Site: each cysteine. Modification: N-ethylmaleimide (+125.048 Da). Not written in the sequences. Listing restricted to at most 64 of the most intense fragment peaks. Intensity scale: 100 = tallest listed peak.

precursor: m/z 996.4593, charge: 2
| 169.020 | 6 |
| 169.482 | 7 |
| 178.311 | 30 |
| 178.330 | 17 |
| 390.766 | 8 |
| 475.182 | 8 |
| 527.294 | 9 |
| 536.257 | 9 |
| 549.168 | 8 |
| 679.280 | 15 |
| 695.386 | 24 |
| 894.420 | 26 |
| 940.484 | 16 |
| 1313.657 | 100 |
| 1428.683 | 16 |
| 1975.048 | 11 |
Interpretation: FGPDFDPFESSAPAPSAPR
P(correct): 90%
Mods: none
Elemental formula: C91H126N22O29
Calculated mass: 1990.9061 Da
Bond coverage: 6 of 18
Measured neutral mass: 1990.904 Da
Order not shown by the fragments: F1-G2, P3-F5, P7-E9, S10-A12, P13-A14, P15-R19
Marked peaks:
| 169.020 | 6 | (none)
| 169.482 | 7 | (none)
| 178.311 | 30 | (none)
| 178.330 | 17 | (none)
| 390.766 | 8 | (none)
| 475.182 | 8 | (internal-PDFD)
| 527.294 | 9 | (y5)
| 536.257 | 9 | (none)
| 549.168 | 8 | (none)
| 679.280 | 15 | (b6)
| 695.386 | 24 | (y7)
| 894.420 | 26 | (y17²⁺)
| 940.484 | 16 | (y10)
| 1313.657 | 100 | (y13)
| 1428.683 | 16 | (y14)
| 1975.048 | 11 | (none)

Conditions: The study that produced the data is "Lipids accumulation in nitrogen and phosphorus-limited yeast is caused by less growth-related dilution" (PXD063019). Species in the dataset: Yarrowia lipolytica and Rhodotorula toruloides. Sample conditions: strain: IFO0880; material: cells; method: label-free data-dependent acquisition, Orbitrap Fusion Lumos. Proteins were cut into peptides with trypsin. The peptide ions were fragmented by HCD.